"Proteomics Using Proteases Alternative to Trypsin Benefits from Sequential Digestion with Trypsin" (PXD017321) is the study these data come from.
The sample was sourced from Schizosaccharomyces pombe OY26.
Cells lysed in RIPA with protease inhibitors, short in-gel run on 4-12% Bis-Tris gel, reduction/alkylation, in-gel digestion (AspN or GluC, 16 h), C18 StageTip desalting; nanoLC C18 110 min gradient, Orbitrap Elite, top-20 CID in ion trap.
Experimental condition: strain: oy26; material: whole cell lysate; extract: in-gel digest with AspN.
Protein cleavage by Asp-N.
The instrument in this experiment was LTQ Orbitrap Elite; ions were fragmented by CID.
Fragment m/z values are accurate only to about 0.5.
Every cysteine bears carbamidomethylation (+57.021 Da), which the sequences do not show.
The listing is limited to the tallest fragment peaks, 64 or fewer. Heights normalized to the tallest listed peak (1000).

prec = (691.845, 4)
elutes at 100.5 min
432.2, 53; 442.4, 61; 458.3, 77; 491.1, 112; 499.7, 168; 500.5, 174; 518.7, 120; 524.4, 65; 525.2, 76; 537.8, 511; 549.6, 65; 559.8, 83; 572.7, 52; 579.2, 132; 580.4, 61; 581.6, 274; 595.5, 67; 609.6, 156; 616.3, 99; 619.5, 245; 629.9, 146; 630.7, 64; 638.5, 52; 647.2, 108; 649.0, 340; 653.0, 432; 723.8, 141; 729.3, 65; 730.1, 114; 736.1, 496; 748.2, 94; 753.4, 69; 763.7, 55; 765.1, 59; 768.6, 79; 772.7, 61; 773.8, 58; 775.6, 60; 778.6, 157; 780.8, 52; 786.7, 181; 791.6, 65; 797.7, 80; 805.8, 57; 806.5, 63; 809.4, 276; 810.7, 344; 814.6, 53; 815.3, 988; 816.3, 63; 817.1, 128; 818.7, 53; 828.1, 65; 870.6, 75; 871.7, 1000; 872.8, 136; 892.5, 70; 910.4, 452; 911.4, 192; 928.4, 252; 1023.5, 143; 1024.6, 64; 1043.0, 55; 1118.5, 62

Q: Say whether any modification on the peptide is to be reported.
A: Yes. Modification entry: oxidation on M21.

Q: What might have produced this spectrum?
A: DRRPASSIDPYLVTGIITETM[+15.9949]FEH (0.99)

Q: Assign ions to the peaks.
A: {"y3": 432.2, "b13+++ or b9-H2O++": 491.1, "b9++": 499.7, "b4": 525.2, "y4": 579.2, "y4 13C": 580.4, "b16+++": 581.6, "b11++": 629.9, "b18+++": 653.0, "b13++": 736.1, "b7-NH3": 753.4, "b21+++": 778.6, "b14++": 786.7, "y6": 809.4, "b15++": 815.3, "b16++": 871.7, "y7-H2O": 892.5, "y7": 910.4, "y7 13C": 911.4, "b17++": 928.4, "y8": 1023.5, "y8 13C": 1024.6, "b19++": 1043.0}

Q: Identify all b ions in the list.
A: b4, b9, b11, b13, b14, b15, b16, b17, b18, b19 and b21.